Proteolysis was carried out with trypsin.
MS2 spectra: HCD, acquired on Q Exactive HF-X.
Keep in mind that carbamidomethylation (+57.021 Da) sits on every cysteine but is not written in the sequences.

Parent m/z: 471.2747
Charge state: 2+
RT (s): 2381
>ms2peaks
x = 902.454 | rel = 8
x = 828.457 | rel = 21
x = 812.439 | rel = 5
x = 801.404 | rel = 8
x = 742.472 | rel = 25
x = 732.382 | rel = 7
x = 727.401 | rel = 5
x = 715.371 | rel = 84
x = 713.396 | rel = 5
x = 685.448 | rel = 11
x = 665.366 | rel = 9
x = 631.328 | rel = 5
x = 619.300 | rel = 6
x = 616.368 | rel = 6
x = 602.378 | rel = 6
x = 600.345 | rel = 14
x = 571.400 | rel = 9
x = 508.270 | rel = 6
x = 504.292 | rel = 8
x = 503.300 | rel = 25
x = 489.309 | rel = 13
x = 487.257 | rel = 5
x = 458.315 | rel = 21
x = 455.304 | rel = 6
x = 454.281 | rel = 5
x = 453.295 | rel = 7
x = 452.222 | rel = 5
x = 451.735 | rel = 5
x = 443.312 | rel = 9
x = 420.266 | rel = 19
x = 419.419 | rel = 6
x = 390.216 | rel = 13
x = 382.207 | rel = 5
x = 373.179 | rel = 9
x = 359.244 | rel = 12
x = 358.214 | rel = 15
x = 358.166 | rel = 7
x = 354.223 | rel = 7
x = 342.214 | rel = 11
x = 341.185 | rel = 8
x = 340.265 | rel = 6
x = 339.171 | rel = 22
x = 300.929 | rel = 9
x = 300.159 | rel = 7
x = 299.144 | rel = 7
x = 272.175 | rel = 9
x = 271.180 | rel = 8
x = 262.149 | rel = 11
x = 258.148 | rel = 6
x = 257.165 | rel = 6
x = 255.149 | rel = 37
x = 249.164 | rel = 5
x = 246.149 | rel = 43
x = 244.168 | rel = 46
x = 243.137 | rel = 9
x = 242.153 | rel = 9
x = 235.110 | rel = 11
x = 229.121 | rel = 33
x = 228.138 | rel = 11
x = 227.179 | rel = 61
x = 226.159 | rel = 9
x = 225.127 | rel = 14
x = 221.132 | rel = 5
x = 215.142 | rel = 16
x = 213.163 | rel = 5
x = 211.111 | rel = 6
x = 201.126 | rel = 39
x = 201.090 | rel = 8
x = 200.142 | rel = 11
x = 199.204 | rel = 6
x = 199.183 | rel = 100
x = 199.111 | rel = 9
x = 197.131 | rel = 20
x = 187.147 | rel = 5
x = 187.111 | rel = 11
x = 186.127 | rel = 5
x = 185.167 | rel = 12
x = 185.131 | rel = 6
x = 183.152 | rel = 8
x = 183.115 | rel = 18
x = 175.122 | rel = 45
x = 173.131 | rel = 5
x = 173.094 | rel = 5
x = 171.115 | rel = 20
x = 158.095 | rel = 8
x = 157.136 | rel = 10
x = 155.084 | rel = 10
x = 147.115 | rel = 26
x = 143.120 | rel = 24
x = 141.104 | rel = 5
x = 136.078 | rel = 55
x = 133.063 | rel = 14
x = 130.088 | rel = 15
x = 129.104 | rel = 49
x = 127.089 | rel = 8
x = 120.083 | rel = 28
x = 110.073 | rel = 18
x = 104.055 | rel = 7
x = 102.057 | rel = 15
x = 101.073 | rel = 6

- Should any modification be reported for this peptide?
  No.

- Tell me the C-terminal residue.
  Lysine, i.e. K.

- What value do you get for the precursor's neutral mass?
  940.535 Da [(m/z − 1.00728) × 2].

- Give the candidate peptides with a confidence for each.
  IIDLENPK
P(correct): 99%
Also possible: none in contention

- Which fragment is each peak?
  immonium E = 102.057 | y1-H2O = 129.104 | y1-NH3 = 130.088 | y1 = 147.115 | a2 = 199.183 | y2-H2O = 226.159 | b2 = 227.179 | y2 = 244.168 | y3-NH3 = 341.185 | int. DLE = 358.166 | y3 = 358.214 | y4 = 487.257 | y5 = 600.345 | y6 = 715.371 | y7 = 828.457

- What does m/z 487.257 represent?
  m/z 487.257 = y4; the last 4 residues (ENPK), charge 1+.

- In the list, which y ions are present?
  y1, y2, y3, y4, y5, y6 and y7.

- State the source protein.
  Carbamoyl phosphate synthase large chain (pyrAB, A0A2X0QH14, Brochothrix thermosphacta), residues 621 to 628; number of other genes with the same peptide: 1.